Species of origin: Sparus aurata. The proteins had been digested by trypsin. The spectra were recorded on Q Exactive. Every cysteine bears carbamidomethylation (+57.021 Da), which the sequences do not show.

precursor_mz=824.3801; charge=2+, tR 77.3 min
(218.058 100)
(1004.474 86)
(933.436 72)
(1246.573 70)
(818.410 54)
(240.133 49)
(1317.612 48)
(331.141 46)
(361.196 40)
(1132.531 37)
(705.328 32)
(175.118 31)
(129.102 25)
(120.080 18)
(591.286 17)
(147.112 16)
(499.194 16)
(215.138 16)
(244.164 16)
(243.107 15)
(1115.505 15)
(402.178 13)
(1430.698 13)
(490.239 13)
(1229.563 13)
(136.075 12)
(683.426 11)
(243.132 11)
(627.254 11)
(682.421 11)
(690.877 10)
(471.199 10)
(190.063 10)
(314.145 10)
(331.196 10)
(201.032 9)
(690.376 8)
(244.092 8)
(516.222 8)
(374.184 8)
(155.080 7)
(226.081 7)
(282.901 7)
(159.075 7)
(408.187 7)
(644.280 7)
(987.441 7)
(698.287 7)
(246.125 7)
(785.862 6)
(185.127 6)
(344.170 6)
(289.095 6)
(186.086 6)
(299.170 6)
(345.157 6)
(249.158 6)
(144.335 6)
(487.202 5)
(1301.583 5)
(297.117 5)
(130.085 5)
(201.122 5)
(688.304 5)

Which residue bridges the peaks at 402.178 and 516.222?
Peak-to-peak difference 114.044; matches asparagine (N), residue mass 114.043.

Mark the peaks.
b2 at 218.06, y8 at 1004.47, y7 at 933.44, y10 at 1246.57, y6 at 818.41, y11 at 1317.61, b3 at 331.14, y2 at 361.20, y9 at 1132.53, y5 at 705.33, y1 at 175.12, y4 at 591.29, b5-NH3 at 499.19, internal NQ at 243.11, y9-NH3 at 1115.51, b4 at 402.18, y12 at 1430.70, y3 at 490.24, b6-NH3 at 627.25, a2 at 190.06, internal ANQ at 314.15, b5 at 516.22, a4 at 374.18, b6 at 644.28, y8-NH3 at 987.44, b7-NH3 at 698.29, internal LA at 185.13, y2-NH3 at 344.17, internal AN at 186.09, internal LAN at 299.17, internal CLA at 345.16, y5-NH3 at 688.30

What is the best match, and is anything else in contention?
{"GCLANQADLNTEWR": 0.99}

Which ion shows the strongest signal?
m/z 218.058 is due to b2, that is, the first 2 residues (GC), charge 1+.

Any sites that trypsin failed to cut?
Missed cleavages: none.

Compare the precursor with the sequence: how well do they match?
The error is -0.9 ppm relative to the theoretical m/z of 824.3808.